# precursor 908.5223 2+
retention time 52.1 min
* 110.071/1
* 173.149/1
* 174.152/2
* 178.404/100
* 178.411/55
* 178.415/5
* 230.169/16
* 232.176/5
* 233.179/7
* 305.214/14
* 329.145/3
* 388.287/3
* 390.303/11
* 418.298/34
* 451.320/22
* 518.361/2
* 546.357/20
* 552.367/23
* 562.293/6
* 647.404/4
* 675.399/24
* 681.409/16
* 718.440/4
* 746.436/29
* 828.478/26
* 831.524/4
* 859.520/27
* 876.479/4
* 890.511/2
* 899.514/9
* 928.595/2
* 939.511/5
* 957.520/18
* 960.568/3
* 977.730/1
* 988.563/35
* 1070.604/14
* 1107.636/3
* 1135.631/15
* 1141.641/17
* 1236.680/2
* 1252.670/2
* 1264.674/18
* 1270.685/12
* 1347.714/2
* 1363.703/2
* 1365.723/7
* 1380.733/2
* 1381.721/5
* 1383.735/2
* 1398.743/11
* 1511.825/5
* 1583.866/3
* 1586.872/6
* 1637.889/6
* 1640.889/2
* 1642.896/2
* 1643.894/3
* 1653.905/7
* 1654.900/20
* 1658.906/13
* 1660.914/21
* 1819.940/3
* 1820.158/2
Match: (tmtpro)-LQEALEFETK(tmtpro)
Match probability: 0.99
Chemical formula: C70[13C]14H136N14[15N]4O25
Monoisotopic mass: 1815.0275 Da
Error: +1.4 ppm
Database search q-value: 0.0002
Precursor neutral mass: 1815.030 Da
Residues the ladder does not order: none
Fragment annotation: 305.214: whole tag, 329.145: internal QEA, 390.303: a1, 418.298: b1, 451.320: y1, 518.361: a2, 546.357: b2, 552.367: y2, 647.404: a3, 675.399: b3, 681.409: y3, 718.440: a4, 746.436: b4, 828.478: y4, 831.524: a5, 859.520: b5, 899.514: precursor-H2O 2+, 939.511: y5-H2O, 957.520: y5, 960.568: a6, 988.563: b6, 1070.604: y6, 1107.636: a7, 1135.631: b7, 1141.641: y7, 1236.680: a8, 1252.670: y8-H2O, 1264.674: b8, 1270.685: y8, 1347.714: b9-H2O, 1365.723: b9, 1380.733: y9-H2O, 1381.721: y9-NH3, 1398.743: y9

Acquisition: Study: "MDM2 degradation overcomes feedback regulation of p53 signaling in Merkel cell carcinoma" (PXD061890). The biological source of the sample is Homo sapiens. Digested with trypsin. Instrument: Orbitrap Fusion Lumos; fragmentation: HCD.